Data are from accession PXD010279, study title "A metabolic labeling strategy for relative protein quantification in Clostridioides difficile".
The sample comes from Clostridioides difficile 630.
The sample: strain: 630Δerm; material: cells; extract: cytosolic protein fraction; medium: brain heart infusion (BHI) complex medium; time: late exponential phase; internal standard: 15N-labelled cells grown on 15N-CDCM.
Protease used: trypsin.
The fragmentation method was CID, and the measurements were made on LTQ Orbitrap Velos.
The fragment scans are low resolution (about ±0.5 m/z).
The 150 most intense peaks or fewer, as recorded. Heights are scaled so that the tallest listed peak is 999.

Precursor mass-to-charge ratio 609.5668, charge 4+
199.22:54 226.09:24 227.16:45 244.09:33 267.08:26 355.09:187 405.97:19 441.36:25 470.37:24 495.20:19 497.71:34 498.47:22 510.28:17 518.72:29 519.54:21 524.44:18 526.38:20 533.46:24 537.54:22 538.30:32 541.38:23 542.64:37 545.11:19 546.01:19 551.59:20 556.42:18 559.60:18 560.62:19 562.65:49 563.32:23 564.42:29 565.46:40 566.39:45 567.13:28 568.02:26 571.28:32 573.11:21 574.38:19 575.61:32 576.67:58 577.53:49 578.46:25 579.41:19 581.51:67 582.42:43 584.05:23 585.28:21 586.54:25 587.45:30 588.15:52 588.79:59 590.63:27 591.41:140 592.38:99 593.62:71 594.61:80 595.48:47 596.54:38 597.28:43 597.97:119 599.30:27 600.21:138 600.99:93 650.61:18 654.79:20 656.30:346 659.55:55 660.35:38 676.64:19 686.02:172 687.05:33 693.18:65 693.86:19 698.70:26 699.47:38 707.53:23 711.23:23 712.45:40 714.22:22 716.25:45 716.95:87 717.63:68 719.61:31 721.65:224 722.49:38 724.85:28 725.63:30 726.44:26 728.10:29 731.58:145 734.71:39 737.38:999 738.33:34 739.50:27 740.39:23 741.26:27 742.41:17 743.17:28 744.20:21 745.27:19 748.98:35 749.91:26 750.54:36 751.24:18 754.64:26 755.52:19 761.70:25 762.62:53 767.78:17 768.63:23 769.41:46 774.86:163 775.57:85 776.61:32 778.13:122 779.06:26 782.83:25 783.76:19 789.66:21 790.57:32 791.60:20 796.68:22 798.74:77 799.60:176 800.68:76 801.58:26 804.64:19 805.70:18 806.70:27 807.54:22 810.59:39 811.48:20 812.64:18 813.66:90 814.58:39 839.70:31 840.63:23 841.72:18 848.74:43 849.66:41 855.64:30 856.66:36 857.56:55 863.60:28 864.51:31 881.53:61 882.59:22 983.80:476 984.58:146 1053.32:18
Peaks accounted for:
ion	m/z
y11²⁺	686.02
y12²⁺	721.65
y13²⁺	778.13
y14²⁺	813.66
y18²⁺	983.80
y18³⁺	656.30
y20³⁺	737.38
b2	227.16
b9	881.53
b14²⁺	716.95
b15²⁺ or y21³⁺	774.86
b9 13C	882.59
First choice: IINEPTAAALAYGM(ox)DKLDQEKK (prob. 99%)
Mods: oxidation on M14; Calculated mass: 2434.2414 Da; Matched intensity: 34%; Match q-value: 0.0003; Protein match: Chaperone protein DnaK (dnaK, Q182E8); Protein positions: 144-165; Residues whose order the peaks leave open: N3-E4, P5-A8, Y12-M14, D15-K22